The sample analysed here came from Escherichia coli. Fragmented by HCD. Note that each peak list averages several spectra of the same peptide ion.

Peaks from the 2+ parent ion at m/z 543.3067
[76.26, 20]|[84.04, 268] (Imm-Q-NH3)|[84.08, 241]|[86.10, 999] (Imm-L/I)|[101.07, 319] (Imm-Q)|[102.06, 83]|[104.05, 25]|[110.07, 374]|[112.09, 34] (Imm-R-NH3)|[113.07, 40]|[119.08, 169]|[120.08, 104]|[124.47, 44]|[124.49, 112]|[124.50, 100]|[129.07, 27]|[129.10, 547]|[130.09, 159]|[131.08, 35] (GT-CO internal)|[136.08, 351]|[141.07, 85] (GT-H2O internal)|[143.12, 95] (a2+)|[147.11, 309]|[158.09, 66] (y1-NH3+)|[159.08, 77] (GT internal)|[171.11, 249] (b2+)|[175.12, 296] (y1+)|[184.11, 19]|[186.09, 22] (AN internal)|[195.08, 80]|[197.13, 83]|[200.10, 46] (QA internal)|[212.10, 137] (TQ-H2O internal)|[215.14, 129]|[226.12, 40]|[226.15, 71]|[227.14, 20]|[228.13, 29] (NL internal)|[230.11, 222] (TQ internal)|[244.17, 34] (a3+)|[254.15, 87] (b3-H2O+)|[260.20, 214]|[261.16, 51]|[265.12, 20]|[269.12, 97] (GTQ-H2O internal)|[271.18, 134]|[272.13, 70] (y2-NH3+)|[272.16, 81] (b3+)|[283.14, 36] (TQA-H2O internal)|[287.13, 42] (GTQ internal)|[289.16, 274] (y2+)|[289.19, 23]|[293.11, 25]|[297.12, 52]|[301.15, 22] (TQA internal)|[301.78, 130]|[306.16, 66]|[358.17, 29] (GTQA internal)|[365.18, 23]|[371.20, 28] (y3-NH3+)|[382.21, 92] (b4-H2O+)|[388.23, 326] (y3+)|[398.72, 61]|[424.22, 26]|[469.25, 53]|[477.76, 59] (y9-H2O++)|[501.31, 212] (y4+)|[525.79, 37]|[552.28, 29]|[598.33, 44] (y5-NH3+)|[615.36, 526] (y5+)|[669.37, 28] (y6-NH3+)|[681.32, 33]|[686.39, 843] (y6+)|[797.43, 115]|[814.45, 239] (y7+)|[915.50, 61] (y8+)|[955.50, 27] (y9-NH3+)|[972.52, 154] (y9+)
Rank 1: LGTQANLVNR
How sure: 99%
Mods: none; Elemental formula: C45H80N16O15; Calculated monoisotopic mass: 1084.5989 Da; Order not fixed by the main ion series: none